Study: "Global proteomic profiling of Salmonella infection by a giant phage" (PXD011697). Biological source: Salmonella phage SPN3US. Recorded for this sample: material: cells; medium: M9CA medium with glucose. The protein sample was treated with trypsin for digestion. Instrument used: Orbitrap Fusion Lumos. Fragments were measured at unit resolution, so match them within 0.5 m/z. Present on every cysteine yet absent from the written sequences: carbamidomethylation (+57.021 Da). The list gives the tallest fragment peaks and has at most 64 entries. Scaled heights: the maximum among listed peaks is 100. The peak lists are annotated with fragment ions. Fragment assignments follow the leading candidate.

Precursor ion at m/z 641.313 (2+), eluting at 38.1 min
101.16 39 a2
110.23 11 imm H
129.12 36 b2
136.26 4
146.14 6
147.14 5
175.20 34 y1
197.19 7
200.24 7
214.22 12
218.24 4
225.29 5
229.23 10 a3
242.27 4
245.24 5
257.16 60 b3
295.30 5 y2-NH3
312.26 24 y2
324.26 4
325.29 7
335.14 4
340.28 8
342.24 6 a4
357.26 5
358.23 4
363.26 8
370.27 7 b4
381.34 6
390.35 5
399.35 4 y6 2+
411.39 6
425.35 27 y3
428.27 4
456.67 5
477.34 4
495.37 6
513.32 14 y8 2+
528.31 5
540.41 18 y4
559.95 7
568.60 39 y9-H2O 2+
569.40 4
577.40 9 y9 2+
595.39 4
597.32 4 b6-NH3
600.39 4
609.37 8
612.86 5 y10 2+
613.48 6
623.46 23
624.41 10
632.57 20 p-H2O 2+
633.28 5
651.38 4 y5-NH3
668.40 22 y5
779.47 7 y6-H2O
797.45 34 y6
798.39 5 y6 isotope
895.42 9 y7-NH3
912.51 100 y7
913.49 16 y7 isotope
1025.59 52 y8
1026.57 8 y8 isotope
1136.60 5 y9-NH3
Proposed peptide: GAQIDEQDLHR (almost certain, 99%)
Explained intensity: 75% | Bond coverage: 10 of 10